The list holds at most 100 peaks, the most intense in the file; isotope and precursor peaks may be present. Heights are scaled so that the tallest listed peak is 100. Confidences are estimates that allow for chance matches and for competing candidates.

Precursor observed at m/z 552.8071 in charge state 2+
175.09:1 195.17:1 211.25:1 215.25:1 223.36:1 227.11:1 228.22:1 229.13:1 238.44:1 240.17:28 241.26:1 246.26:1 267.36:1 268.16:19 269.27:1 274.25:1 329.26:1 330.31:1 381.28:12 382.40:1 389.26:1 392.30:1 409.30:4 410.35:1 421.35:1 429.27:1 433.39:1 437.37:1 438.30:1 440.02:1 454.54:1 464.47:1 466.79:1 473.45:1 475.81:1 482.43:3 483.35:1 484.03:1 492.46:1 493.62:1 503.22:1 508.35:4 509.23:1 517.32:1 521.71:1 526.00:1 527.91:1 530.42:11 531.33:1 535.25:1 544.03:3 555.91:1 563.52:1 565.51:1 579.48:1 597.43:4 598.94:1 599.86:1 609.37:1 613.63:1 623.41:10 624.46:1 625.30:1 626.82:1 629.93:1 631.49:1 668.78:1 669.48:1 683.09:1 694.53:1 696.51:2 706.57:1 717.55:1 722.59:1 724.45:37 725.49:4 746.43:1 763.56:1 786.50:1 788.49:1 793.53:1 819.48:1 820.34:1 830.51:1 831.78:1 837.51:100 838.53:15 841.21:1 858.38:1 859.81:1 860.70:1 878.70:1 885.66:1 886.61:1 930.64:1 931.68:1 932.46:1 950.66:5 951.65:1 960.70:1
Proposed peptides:
* [Carbamidomethyl]-PIITDVYAR	moderate
Assignments: y7 (837.51), y6 (724.45), a2 (240.17), b2 (268.16), y7 13C (838.53), b3 (381.28), y5 (623.41), y8 (950.66), y4 (508.35), b5 (597.43), y6 13C (725.49), y3 (409.30), prec-H2O^2 (544.03), b4 (482.43), y5 13C (624.46), y8 13C (951.65), y3 13C (410.35), b4 13C (483.35), y4 13C (509.23), b3 13C (382.40)

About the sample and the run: Species sampled: Staphylococcus aureus subsp. aureus str. Newman. Sample conditions: strain: Newman; material: cells; medium: chemically defined medium without methionine; treatment: methionine addition after methionine deprivation; dose: 10 mM methionine; time: 60 min after methionine addition; method: Orbitrap Elite, label-free. The digesting enzyme was trypsin. Fragmentation by CID. Fragment tolerance: 0.5 m/z.